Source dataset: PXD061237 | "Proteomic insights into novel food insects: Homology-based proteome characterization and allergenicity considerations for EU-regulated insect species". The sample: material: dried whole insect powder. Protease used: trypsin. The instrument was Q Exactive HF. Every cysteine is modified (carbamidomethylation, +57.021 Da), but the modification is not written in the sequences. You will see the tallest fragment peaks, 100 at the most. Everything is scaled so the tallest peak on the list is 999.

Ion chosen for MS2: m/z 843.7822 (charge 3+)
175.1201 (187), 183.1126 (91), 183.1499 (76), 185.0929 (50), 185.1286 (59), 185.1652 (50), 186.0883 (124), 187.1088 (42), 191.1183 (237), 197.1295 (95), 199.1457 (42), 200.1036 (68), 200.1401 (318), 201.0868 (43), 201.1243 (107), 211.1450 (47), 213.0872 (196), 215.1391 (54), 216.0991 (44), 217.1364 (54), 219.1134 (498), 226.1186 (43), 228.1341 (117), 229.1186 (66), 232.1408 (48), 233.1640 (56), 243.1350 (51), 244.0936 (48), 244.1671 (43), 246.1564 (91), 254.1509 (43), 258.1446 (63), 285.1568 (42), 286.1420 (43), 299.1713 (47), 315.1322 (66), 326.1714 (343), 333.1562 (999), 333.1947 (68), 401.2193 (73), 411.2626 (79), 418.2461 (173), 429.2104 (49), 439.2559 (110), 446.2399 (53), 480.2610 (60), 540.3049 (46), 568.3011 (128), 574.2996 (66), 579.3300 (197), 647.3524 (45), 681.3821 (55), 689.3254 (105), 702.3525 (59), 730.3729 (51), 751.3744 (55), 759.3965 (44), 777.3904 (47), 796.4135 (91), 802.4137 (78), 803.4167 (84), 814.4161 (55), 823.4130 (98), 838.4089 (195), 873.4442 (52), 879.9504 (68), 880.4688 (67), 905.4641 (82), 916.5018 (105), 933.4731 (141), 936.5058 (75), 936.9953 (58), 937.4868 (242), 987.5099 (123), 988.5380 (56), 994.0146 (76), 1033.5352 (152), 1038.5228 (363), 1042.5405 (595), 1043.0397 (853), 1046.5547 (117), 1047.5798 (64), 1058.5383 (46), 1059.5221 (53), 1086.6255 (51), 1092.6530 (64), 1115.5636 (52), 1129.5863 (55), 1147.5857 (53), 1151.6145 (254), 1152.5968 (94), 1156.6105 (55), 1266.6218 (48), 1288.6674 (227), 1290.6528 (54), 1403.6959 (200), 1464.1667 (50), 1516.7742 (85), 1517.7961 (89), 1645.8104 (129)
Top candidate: FANIPDLIELDHLTVSGDVTFGR
ID confidence: confident, 99%
Close rivals: -
Calculated mass: 2528.2911 Da
Precursor mass error: +13.3 ppm
Bonds covered: 19 of 22
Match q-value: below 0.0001
From protein: UTP--glucose-1-phosphate uridylyltransferase (HERILL_LOCUS5043, A0A7R8UJS9)
Residues: 450-472
Residues the ladder does not order: F1-A2, G17-D18, T20-F21
Interpreted peaks: 333.1562 -> b3; 1043.0397 -> y19^2 iso1; 1042.5405 -> y19^2; 219.1134 -> b2; 1038.5228 -> y10; 326.1714 -> internal-IPD; 200.1401 -> internal-NI-CO; 1151.6145 -> y11; 937.4868 -> y9; 191.1183 -> a2; 1288.6674 -> y12; 1403.6959 -> y13; 579.3300 -> y5; 213.0872 -> internal-PD; 838.4089 -> y8; 175.1201 -> y1; 418.2461 -> a4; 1033.5352 -> y19-H2O^2; 1645.8104 -> y15; 568.3011 -> internal-PDLIE; 186.0883 -> internal-AN; 228.1341 -> internal-NI; 439.2559 -> internal-IPDL; 201.1243 -> internal-TV; 823.4130 -> y15^2; 197.1295 -> internal-LT-H2O; 183.1126 -> internal-TV-H2O; 1516.7742 -> y14; 183.1499 -> internal-IP-CO; 994.0146 -> y18^2; 936.5058 -> y17^2; 879.9504 -> y16^2; 229.1186 -> internal-DL; 480.2610 -> y4; 702.3525 -> y13^2; 814.4161 -> y15-H2O^2; 681.3821 -> internal-PDLIEL; 751.3744 -> y7; 215.1391 -> internal-LT; 1147.5857 -> y21-NH3^2; 446.2399 -> b4; 243.1350 -> internal-IE; 185.0929 -> internal-PD-CO; 429.2104 -> b4-NH3; 232.1408 -> y2; 299.1713 -> internal-ANI; 211.1450 -> internal-IP; 187.1088 -> internal-VS